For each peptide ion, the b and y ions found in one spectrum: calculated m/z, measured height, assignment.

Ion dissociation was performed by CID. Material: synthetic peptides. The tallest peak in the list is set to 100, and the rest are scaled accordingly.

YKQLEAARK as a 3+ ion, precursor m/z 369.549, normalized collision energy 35
445.288=100% = y4
472.288=80% = y8^2
287.669=74% = y5^2
223.148=65% = y4^2
408.240=44% = y7^2
292.166=25% = b2
533.308=20% = b4
331.679=16% = b5^2
374.251=16% = y3
574.331=16% = y5
344.211=14% = y6^2
662.351=12% = b5
420.224=10% = b3
480.767=10% = b8^2
303.214=8% = y2
147.113=6% = y1
687.415=5% = y6
402.716=4% = b7^2
187.629=3% = y3^2
815.473=2% = y7
267.158=1% = b4^2

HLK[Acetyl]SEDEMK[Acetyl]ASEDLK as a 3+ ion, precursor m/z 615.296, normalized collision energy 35
591.298=100% = y5
662.336=71% = y6
849.388=54% = b14^2
627.295=34% = b10^2
832.441=23% = y7
881.400=19% = b7
792.846=16% = b13^2
482.244=15% = y8^2
504.266=13% = y4
416.724=12% = y7^2
604.279=10% = y10^2
1012.440=10% = b8
375.224=9% = y3
670.811=8% = b11^2
506.724=6% = b8^2
260.197=5% = y2
441.204=5% = b7^2
752.357=5% = b6
712.316=4% = y12^2
735.332=4% = b12^2
963.482=4% = y8
421.256=3% = b3
637.330=3% = b5
376.682=2% = b6^2
546.766=2% = y9^2
508.288=1% = b4
1182.546=1% = b9
1253.583=1% = b10

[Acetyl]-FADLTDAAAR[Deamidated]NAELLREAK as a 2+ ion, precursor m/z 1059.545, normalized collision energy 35
1043.584=100% = y9
707.394=58% = y13^2
847.383=52% = b8
729.462=39% = y6
776.346=39% = b7
918.420=35% = b9
929.541=34% = y8
871.973=30% = y16^2
965.005=30% = y18^2
489.234=24% = b4
376.150=20% = b3
503.294=16% = y4
858.504=14% = y7
1271.707=14% = y11
590.282=12% = b5
616.378=10% = y5
705.309=9% = b6
1200.670=9% = y10
1900.940=9% = b17
1342.744=8% = y12
1528.808=7% = y14
347.193=5% = y3
600.838=5% = y10^2
522.296=4% = y9^2
815.431=4% = y15^2
886.452=4% = b16^2
1260.585=4% = b12
1771.897=4% = b16
1857.966=4% = y17
764.908=3% = y14^2
986.492=3% = b18^2
1413.781=3% = y13
1502.712=3% = b14
1629.855=2% = y15
636.357=1% = y11^2
1615.796=1% = b15

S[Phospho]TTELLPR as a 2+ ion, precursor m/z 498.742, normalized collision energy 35
272.172=100% = y2
385.256=88% = y3
627.382=55% = y5
612.228=41% = b5
725.312=34% = b6
175.119=11% = y1
728.430=11% = y6
269.053=6% = b2
370.101=5% = b3
314.195=4% = y5^2
364.719=4% = y6^2
415.243=2% = y7^2
822.365=2% = b7

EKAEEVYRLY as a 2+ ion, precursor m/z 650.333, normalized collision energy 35
1042.520=100% = y8
559.796=94% = b9^2
614.330=63% = y4
842.441=59% = y6
713.398=51% = y5
503.254=45% = b8^2
971.483=37% = y7
451.266=35% = y3
587.267=12% = b5
686.336=12% = b6
849.399=10% = b7
458.225=9% = b4
585.811=9% = y9^2
1005.500=8% = b8
329.182=7% = b3
421.724=7% = y6^2
1118.584=7% = b9
258.145=6% = b2
295.165=6% = y2
486.245=6% = y7^2
294.137=3% = b5^2
357.203=3% = y5^2
425.203=2% = b7^2

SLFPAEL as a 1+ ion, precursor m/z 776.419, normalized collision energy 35
429.234=100% = y4
645.324=50% = b6
576.303=29% = y5
516.282=6% = b5
261.145=2% = y2
445.245=2% = b4
348.192=1% = b3

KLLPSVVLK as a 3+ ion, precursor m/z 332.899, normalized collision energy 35
321.713=100% = y6^2
359.265=55% = y3
369.250=20% = b7^2
458.334=15% = y4
539.355=15% = b5
130.602=10% = y2^2
147.113=10% = y1
260.197=10% = y2
180.136=5% = y3^2
270.181=5% = b5^2
319.715=5% = b6^2
355.270=5% = b3
638.424=5% = b6